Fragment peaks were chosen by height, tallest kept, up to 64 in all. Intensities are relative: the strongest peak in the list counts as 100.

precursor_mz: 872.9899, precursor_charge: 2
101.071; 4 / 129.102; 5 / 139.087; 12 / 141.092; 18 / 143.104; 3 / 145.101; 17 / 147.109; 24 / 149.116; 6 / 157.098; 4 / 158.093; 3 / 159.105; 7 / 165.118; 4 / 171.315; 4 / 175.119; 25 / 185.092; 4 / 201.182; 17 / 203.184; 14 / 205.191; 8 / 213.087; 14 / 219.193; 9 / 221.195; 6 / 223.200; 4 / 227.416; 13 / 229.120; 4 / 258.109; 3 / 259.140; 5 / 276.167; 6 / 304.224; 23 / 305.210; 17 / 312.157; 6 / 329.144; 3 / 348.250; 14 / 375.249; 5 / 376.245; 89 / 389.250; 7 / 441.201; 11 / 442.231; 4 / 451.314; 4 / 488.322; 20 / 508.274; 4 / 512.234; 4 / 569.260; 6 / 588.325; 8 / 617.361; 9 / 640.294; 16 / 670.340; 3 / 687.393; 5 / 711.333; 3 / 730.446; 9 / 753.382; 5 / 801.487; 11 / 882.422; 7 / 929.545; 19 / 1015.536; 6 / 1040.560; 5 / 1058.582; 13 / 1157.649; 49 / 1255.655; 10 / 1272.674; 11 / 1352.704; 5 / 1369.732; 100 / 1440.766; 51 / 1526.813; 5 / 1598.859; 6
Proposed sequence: [iTRAQ8plex]-APDVEQAIEVLTR
ID confidence: 99%
Alternatives: none close
Mods: an iTRAQ 8-plex tag on the N-terminus | Formula: C69[13C]7H129N20[15N]O25 | Mass error: -1.2 ppm | Matched intensity: 62% | Bond coverage: 12 of 12 | Observed mass: 1743.965 Da | Order not shown by the fragments: none
Peak annotations:
m/z 175.12: y1
m/z 276.17: y2
m/z 389.25: y3
m/z 488.32: y4
m/z 617.36: y5
m/z 730.45: y6
m/z 801.49: y7
m/z 929.55: y8
m/z 1058.58: y9
m/z 1157.65: y10
m/z 1272.67: y11
m/z 1369.73: y12
m/z 376.25: b1
m/z 588.33: b3
m/z 687.39: b4
m/z 1015.54: b7
m/z 158.09: y1-NH3
m/z 259.14: y2-NH3
m/z 1040.56: y9-H2O
m/z 1255.66: y11-NH3
m/z 1352.70: y12-NH3
m/z 348.25: a1
m/z 185.09: internal PD-CO
m/z 213.09: internal PD
m/z 229.12: internal VE
m/z 258.11: internal EQ
m/z 312.16: internal PDV
m/z 329.14: internal EQA
m/z 441.20: internal PDVE
m/z 442.23: internal EQAI
m/z 569.26: internal PDVEQ
m/z 640.29: internal PDVEQA
m/z 101.07: Q immonium

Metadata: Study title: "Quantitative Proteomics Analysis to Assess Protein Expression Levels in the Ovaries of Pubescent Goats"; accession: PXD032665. Species: Capra hircus. Conditions of this sample: strain: Anhui white goat; material: ovary; itraq mix: prepubertal and pubertal ovaries. Peptides were produced with trypsin as the protease. Source instrument: Q Exactive HF.